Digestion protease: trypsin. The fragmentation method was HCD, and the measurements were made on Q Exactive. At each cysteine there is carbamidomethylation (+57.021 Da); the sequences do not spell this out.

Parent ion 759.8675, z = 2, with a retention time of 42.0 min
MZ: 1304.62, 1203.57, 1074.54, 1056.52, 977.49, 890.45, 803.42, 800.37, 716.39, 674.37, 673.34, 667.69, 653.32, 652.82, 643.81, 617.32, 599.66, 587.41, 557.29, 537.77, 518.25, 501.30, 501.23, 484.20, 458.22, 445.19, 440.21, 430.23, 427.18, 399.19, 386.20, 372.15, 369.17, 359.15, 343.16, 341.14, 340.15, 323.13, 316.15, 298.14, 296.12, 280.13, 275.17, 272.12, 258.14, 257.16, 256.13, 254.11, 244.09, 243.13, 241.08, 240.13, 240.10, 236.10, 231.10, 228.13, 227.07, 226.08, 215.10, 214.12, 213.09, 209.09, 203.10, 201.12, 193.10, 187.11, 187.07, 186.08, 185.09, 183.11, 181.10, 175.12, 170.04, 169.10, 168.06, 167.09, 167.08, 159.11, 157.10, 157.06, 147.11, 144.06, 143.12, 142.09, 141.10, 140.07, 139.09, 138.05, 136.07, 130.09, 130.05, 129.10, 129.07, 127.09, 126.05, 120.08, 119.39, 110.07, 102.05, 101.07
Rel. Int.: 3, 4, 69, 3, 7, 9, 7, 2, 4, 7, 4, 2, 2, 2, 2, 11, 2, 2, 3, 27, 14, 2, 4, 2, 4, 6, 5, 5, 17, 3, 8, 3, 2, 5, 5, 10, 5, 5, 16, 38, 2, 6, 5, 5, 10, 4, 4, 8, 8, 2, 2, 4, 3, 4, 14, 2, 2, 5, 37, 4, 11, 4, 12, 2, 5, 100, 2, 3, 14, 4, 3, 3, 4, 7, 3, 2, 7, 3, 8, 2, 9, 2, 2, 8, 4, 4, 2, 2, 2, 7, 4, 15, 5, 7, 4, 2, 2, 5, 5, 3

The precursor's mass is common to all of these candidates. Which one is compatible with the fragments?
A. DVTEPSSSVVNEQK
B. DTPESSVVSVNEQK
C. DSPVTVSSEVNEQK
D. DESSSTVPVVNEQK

The answer is DVTEPSSSVVNEQK, option A. Match counts for b and y ions: 16 for A, 5 for B, 5 for C and 5 for D.

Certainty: 0.99
Assignments: 147.11 y1, 275.17 y2, 518.25 y4, 617.32 y5, 716.39 y6, 803.42 y7, 890.45 y8, 977.49 y9, 1074.54 y10, 537.77 y10 2+, 1203.57 y11, 1304.62 y12, 652.82 y12 2+, 215.10 b2, 316.15 b3, 445.19 b4, 129.10 y1-H2O, 130.09 y1-NH3, 257.16 y2-H2O, 258.14 y2-NH3, 386.20 y3-H2O, 501.23 y4-NH3, 1056.52 y10-H2O, 643.81 y12-H2O 2+, 298.14 b3-H2O, 427.18 b4-H2O, 187.11 a2, 157.10 int. PS-CO, 167.08 int. PS-H2O, 183.11 int. VT-H2O, 185.09 int. PS, 201.12 int. VT, 203.10 int. TE-CO, 213.09 int. TE-H2O, 214.12 int. VN, 226.08 int. NE-H2O, 231.10 int. TE, 244.09 int. NE, 254.11 int. PSS-H2O, 272.12 int. PSS, 343.16 int. VNE, 359.15 int. PSSS, 372.15 int. NEQ, 458.22 int. PSSSV, 557.29 int. PSSSVV, 101.07 imm. Q, 102.05 imm. E, 653.32 y12 2+ M+1